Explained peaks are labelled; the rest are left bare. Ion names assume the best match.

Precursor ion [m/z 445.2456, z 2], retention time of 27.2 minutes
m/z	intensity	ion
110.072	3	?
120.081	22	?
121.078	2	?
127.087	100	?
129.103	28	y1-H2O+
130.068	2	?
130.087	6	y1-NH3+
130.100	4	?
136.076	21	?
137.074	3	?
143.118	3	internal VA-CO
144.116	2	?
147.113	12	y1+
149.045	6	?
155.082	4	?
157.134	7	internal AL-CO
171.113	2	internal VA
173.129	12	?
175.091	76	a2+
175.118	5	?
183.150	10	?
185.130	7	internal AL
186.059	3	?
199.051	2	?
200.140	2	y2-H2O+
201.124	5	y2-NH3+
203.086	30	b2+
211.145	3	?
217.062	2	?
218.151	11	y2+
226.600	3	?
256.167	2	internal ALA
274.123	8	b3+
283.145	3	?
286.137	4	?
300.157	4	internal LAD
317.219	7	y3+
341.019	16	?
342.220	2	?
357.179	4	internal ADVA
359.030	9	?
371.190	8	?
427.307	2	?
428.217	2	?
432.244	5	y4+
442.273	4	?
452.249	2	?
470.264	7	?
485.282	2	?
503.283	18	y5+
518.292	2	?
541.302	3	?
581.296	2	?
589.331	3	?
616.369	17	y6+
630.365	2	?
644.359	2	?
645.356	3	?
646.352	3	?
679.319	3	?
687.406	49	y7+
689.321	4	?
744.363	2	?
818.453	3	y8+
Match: AMALADVAK [high]
Modified residues: none | Elemental formula: C38H68N10O12S | Calculated monoisotopic mass: 888.4739 Da | Precursor error: +3.1 ppm | Bond coverage: 8 of 8 | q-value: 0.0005 | Protein: ATP synthase subunit delta, chloroplastic (ATPD, Q9SSS9) | Position in protein: 56-64 | Measured neutral mass: 888.477 Da | Termini: one end was not made by the enzyme

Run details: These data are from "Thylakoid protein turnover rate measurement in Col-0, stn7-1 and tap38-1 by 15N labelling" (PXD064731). Biological source: Arabidopsis thaliana. Recorded for this sample: strain: Col-0; genotype: wild type; treatment: 15N metabolic labelling. Enzyme: trypsin. Setup: Orbitrap Exploris 240, HCD.